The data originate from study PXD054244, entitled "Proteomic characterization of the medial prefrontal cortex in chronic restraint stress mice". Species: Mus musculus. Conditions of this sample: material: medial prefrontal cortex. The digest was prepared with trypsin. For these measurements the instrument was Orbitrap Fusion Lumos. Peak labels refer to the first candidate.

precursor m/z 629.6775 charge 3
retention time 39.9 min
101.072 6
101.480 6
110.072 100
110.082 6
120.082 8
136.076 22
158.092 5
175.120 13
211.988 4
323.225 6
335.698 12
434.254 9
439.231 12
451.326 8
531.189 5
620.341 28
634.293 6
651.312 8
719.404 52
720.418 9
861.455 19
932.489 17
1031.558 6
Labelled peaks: 175.120 -> y1 +R, 439.231 -> y3 +TY, 651.312 -> y5 +PD, 861.455 -> y7 +PL, 932.489 -> y8 +A, 1031.558 -> y9 +V, 434.254 -> b1 +(tmtpro)-E, 620.341 -> b2 +W, 719.404 -> b3 +V, 158.092 -> y1-NH3, 634.293 -> y5-NH3, 110.072 -> Imm-H, 136.076 -> Imm-Y
Suggested sequence: (tmtpro)-EWVHVAPLPDTYR 99%
Modified residues: a TMTpro tag on the N-terminus; Theoretical neutral mass: 1886.0011 Da; Share of listed intensity explained: 81%; Residues the ladder does not order: P7-L8, P9-D10, T11-Y12